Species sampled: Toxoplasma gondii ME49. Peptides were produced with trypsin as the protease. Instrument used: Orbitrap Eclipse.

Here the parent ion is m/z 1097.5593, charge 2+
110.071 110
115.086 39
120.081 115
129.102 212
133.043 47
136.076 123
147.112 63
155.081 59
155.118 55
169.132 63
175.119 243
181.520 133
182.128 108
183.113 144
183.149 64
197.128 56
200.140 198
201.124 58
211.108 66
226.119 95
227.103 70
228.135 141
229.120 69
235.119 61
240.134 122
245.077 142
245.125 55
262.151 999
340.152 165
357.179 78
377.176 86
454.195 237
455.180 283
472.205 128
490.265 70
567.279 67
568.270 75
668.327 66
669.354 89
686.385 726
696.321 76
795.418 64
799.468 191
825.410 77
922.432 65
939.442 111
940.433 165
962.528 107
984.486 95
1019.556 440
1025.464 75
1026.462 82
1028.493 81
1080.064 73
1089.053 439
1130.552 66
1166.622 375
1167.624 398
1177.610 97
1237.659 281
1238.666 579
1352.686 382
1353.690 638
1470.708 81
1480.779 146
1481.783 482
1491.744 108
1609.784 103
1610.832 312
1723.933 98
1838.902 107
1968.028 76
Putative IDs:
- QVEDLEKDAFGYLPVIDSR (99%)
Precursor error: +4.0 ppm
Protein: aspartate--tRNA ligase (TGME49_202530, S8F9A0)
Location: 291-309
Species: Toxoplasma gondii
Measured neutral mass: 2193.104 Da
Order taken from the database: Q1-V2, L5-E6, P14-V15
Peaks accounted for:
y2: 262.151
y6: 686.385
y9: 1019.556
precursor-NH3(2+): 1089.053
y10 13C: 1167.624
y12: 1352.686
y10: 1166.622
b4-NH3: 455.180
y11: 1237.659
y1: 175.119
b4-H2O: 454.195
a2: 200.140
y7: 799.468
b8-NH3: 940.433
b3-NH3: 340.152
y13: 1480.779
int(ED): 245.077
b2: 228.135
b4: 472.205
imm. Y: 136.076
imm. F: 120.081
b8-H2O: 939.442
y8: 962.528
y6-NH3: 669.354
y3: 377.176
b9: 1028.493
b3: 357.179
b6-H2O: 696.321
y4: 490.265
int(VE): 229.120
b5-H2O: 567.279
b2-NH3: 211.108
y12-NH3(2+): 668.327
int(PV-CO): 169.132
int(VE-CO): 201.124
int(PV): 197.128
y2-NH3: 245.125